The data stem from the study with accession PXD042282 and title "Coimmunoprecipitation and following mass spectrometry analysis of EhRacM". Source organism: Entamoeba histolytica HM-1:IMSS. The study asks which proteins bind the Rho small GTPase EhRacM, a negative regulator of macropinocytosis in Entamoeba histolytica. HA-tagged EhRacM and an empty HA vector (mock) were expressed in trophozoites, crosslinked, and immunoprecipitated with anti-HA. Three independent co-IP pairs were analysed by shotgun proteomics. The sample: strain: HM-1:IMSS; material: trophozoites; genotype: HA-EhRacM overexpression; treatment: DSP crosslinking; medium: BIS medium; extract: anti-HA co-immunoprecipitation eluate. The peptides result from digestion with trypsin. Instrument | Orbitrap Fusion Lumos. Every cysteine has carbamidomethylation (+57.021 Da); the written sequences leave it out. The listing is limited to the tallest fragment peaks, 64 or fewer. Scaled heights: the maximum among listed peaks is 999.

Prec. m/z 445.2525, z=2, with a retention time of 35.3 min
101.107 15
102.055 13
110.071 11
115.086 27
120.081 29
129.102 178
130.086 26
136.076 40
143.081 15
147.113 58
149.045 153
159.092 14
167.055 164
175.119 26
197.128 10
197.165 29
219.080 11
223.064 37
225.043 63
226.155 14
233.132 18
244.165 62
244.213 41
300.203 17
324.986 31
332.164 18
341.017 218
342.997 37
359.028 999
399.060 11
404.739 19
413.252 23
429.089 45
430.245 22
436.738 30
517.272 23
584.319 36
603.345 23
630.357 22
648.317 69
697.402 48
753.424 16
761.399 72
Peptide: KLAM[+15.9949]WPK, probability 90%
PTMs: oxidation on M4; Elemental formula: C42H68N10O9S; Calculated mass: 888.4891 Da; Precursor error: +1.5 ppm; Explained intensity: 24%; Bonds covered: 5 of 6; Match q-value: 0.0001; Stretches of unproven order: A3-M4
Fragment ions:
101.107	a1
129.102	y1-H2O
130.086	y1-NH3
147.113	y1
159.092	imm W
226.155	y2-H2O
244.165	y2
413.252	parent-CH4SO 2+
430.245	y3
436.738	parent-NH3 2+
584.319	y5-CH4SO
648.317	y5
697.402	y6-CH4SO
761.399	y6